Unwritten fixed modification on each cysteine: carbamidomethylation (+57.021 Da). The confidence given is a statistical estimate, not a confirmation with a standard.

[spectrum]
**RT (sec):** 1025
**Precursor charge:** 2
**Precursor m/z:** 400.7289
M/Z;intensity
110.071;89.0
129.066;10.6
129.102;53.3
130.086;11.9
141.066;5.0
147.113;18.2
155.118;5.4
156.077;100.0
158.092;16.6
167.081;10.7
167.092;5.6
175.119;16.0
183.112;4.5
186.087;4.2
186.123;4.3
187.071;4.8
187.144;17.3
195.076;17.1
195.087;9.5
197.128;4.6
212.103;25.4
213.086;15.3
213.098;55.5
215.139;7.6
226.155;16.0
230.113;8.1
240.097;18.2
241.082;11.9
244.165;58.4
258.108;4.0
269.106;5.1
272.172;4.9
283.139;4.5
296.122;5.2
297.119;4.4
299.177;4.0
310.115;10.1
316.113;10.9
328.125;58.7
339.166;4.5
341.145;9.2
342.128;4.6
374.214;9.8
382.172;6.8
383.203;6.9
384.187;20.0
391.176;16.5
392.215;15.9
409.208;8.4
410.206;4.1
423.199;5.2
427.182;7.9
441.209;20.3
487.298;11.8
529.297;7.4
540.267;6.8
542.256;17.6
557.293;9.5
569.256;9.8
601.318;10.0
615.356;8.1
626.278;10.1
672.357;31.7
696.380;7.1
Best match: KADELPK
Assignment confidence: highly likely, 95%
PTMs: none
Elemental formula: C35H61N9O12
Error: -0.9 ppm
Share of listed intensity explained: 25%
Taxon: Bos taurus
Measured neutral mass: 799.443 Da
Order not fixed by the main ion series: D3-L5
Labelled peaks: 244.165 is y2+, 129.102 is y1-H2O+, 672.357 is y6+, 147.113 is y1+, 226.155 is y2-H2O+, 392.215 is parent-NH3++, 130.086 is y1-NH3+, 601.318 is y5+, 557.293 is b5+, 427.182 is b4-NH3+, 529.297 is a5+, 540.267 is b5-NH3+, 183.112 is b2-NH3+

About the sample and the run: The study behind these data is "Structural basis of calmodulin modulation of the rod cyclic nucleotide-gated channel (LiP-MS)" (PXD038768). Organism(s): Bos taurus. Sample details: material: rod outer segment membranes. Digestion: trypsin. Precursors were fragmented using HCD; instrument: Orbitrap Exploris 480.